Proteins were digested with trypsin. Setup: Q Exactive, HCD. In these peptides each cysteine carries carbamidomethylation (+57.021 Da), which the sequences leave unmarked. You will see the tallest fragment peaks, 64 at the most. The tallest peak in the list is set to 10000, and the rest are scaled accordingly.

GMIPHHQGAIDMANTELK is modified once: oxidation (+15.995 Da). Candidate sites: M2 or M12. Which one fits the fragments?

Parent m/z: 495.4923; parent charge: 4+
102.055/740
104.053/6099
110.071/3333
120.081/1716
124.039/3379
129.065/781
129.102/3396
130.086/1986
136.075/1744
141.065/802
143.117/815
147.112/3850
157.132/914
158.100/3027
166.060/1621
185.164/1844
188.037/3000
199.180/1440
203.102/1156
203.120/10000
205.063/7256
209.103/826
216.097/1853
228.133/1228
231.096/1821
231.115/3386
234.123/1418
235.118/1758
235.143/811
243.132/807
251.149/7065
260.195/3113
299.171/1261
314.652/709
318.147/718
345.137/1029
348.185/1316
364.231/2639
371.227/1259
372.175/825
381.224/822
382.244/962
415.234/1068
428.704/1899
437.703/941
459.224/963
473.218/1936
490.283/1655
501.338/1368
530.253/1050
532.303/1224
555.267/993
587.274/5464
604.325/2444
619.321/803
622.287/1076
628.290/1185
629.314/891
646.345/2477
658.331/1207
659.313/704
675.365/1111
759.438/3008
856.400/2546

Modification site M2, peptide GM[Oxidation]IPHHQGAIDMANTELK. b2 at 205.063, b9++ at 473.218 and b11++ at 587.274: consistent with M2, not with M12.

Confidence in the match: 0.99
What each peak is: 205.06 is b2, 104.05 is imm(M), 587.27 is b11++, 147.11 is y1, 129.10 is y1-H2O, 110.07 is imm(H), 260.20 is y2, 604.33 is y5, 130.09 is y1-NH3, 473.22 is b9++, 490.28 is y4, 371.23 is y3-H2O, 658.33 is y6-NH3, 628.29 is int PHHQGA, 675.37 is y6, 345.14 is int NTE, 437.70 is b8++, 372.18 is int PHH, 141.07 is b2-CH4SO, 102.06 is imm(E), 318.15 is b3
Another precursor seems to contribute: MVINALNSK (2+), giving 231.12 is b2, 348.19 is y3, 532.30 is y5, 646.35 is y6, 759.44 is y7